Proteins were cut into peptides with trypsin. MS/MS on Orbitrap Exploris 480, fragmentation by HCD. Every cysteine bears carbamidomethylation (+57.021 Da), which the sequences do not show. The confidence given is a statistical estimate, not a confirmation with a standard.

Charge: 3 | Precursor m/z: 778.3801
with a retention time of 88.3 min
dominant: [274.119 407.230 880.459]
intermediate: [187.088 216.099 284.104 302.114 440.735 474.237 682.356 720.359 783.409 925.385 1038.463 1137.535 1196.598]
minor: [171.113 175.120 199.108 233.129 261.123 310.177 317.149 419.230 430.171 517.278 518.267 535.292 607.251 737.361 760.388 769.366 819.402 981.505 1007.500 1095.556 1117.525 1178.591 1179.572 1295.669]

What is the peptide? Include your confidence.
#1 DWQQTEHLVTNTPTFQPYK	very high, 99%

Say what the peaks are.
310.177: y2 +YK, 407.230: y3 +P, 535.292: y4 +Q, 682.356: y5 +F, 783.409: y6 +T, 880.459: y7 +P, 440.735: y7²⁺, 981.505: y8 +T, 1095.556: y9 +N, 1196.598: y10 +T, 1295.669: y11 +V, 302.114: b2 +DW, 430.171: b3 +Q, 925.385: b7, 1038.463: b8 +L, 1137.535: b9 +V, 517.278: y4-H2O, 518.267: y4-NH3, 1178.591: y10-H2O, 1179.572: y10-NH3, 1007.500: y17-H2O²⁺, 284.104: b2-H2O, 274.119: a2, 171.113: internal TP-CO, 199.108: internal TP, 216.099: internal TN, 233.129: internal PY-CO, 261.123: internal PY, 317.149: internal TNT, 474.237: internal PTFQ

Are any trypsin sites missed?
There are none.

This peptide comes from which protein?
Hemolin (A0A8R2QR76), residues 763 to 781; it is shared, with other genes numbering 3.

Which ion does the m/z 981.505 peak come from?
Identity of m/z 981.505: y8 - the last 8 residues (TPTFQPYK), charge 1+.

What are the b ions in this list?
b2, b3, b7, b8 and b9.